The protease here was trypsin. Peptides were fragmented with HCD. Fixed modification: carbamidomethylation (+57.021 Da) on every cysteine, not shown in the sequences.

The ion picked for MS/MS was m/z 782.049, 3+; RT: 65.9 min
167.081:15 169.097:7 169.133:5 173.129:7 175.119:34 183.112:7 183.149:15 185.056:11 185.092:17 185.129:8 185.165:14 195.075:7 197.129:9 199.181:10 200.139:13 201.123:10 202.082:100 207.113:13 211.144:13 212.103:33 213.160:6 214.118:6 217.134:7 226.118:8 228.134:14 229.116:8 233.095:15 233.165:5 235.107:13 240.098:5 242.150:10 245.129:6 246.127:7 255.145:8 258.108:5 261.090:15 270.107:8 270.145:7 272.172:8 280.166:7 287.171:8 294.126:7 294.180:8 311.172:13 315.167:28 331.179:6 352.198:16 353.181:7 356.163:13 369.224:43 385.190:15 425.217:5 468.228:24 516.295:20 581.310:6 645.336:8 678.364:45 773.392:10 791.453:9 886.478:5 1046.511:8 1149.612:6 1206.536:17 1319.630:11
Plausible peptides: {"EMLAGVNPNVICCLQEFPPR": 0.99}
Formula: C101H162N28O30S3; Monoisotopic mass: 2343.1174 Da; Matched intensity: 32%; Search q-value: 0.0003; Observed mass: 2343.125 Da; Order taken from the database: E1-M2, L3-V10
Marked peaks:
| m/z | ion |
|---|---|
| 175.119 | y1 |
| 228.134 | int(AGV) |
| 233.095 | a2 |
| 242.150 | int(LAG) |
| 255.145 | y2-17 |
| 261.090 | b2 |
| 272.172 | y2 |
| 311.172 | int(VNP) |
| 352.198 | y3-17 |
| 356.163 | b3-18 |
| 369.224 | y3 |
| 425.217 | int(VNPN) |
| 516.295 | y4 |
| 645.336 | y5 |
| 773.392 | y6 |
| 886.478 | y7 |
| 1046.511 | y8 |
| 1206.536 | y9 |
| 1319.630 | y10 |